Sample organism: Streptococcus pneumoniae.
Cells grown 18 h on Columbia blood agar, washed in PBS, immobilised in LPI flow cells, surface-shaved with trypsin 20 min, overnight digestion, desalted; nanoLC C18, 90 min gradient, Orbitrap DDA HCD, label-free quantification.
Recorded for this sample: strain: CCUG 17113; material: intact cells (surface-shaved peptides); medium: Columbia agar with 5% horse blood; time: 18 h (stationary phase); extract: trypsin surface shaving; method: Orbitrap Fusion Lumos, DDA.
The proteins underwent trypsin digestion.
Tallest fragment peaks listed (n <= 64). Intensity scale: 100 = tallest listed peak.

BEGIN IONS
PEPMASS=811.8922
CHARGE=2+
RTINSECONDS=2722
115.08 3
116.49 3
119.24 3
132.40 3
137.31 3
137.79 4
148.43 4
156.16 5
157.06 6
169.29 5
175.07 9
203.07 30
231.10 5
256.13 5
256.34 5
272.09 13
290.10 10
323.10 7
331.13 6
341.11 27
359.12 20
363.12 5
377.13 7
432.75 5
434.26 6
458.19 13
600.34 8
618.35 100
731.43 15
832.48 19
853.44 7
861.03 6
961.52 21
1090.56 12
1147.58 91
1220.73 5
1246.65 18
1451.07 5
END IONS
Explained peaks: 434.26 y4, 618.35 y6, 731.43 y7, 832.48 y8, 961.52 y9, 1090.56 y10, 1147.58 y11, 1246.65 y12, 203.07 b2, 290.10 b3, 377.13 b4, 600.34 y6-H2O, 272.09 b3-H2O, 359.12 b4-H2O, 458.19 b5-H2O, 175.07 a2, 231.10 internal-ET
ID: SDSSVGEETLPSSSLK - very high, 99%
Modifications: none; Chemical formula: C66H111N17O30; Calculated mass: 1621.7683 Da; Matched intensity: 77%; Backbone bonds with an ion: 10 of 15; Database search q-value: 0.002; Stretches of unproven order: S1-D2, P11-S12, S13-K16